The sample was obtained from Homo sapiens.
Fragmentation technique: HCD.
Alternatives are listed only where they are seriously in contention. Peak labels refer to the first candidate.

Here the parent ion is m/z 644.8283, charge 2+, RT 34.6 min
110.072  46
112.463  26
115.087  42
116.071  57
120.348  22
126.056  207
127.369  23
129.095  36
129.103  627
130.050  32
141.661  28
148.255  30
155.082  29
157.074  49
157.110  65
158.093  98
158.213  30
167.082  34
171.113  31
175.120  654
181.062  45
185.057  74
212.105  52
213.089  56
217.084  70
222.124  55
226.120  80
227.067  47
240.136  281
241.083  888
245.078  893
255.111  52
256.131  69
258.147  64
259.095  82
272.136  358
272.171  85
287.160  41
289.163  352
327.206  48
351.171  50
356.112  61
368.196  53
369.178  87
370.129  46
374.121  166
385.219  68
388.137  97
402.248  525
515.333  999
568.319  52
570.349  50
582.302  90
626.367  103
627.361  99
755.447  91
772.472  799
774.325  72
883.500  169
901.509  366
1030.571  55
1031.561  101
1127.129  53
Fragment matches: [(175.120, "y1"), (289.163, "y2"), (402.248, "y3"), (515.333, "y4"), (772.472, "y6"), (901.509, "y7"), (259.095, "b2"), (388.137, "b3"), (774.325, "b6"), (157.110, "y1-18"), (158.093, "y1-17"), (272.136, "y2-17"), (385.219, "y3-17"), (626.367, "y5-18"), (755.447, "y6-17"), (883.500, "y7-18"), (241.083, "b2-18"), (370.129, "b3-18"), (116.071, "a1"), (217.084, "DE-28 internal"), (227.067, "DE-18 internal"), (240.136, "EK-18 internal"), (245.078, "DE internal"), (258.147, "EK internal"), (356.112, "DEE-18 internal"), (374.121, "DEE internal")]
First choice: [Acetyl]-TDEEKEIINR
Conf.: 0.99
Lower-ranked matches: none in contention
Modifications: acetylation on the N-terminus
Theoretical neutral mass: 1287.6307 Da
Precursor mass error: +8.8 ppm
Explained intensity: 74%
Protein's organism: Homo sapiens
Neutral mass: 1287.642 Da
Residues whose order the peaks leave open: T1-D2, K5-E6